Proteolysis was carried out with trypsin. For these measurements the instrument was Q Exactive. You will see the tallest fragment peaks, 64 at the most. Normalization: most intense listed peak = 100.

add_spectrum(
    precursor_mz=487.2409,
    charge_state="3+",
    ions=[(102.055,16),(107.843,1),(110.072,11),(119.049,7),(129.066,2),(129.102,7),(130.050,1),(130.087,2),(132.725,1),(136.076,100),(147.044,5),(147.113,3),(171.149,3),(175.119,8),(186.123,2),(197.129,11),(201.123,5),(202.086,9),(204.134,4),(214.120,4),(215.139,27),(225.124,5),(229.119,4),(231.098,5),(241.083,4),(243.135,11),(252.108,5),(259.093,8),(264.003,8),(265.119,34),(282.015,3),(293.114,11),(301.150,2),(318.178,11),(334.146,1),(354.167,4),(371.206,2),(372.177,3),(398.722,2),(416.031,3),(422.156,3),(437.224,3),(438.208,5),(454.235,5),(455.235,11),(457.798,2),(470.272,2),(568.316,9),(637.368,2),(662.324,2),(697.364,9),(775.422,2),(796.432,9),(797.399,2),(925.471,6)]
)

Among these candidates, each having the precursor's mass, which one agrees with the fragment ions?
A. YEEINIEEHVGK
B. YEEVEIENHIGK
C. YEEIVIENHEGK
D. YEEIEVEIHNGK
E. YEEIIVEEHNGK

Option D. b and y ions matched in the spectrum: 5 for A, 6 for B, 5 for C, 11 for D and 7 for E.

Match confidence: 99%
Explained peaks: 102.055: E immonium, 110.072: H immonium, 129.102: y_1-H2O, 130.087: y_1-NH3, 136.076: Y immonium, 147.113: y_1, 186.123: y_2-H2O, 201.123: internal-EV-CO, 204.134: y_2, 215.139: internal-EI-CO, 225.124: internal-EI-H2O, 229.119: internal-EV, 231.098: internal-EE-CO, 241.083: internal-EE-H2O, 243.135: internal-EI, 252.108: internal-HN, 259.093: internal-EE, 265.119: a_2, 293.114: b_2, 301.150: y_3-NH3, 318.178: y_3, 354.167: internal-EEI-H2O, 372.177: internal-EEI, 398.722: y_7++, 422.156: b_3, 437.224: y_4-H2O, 438.208: y_4-NH3, 454.235: y_8-H2O++, 455.235: y_4, 568.316: y_5, 697.364: y_6, 796.432: y_7, 925.471: y_8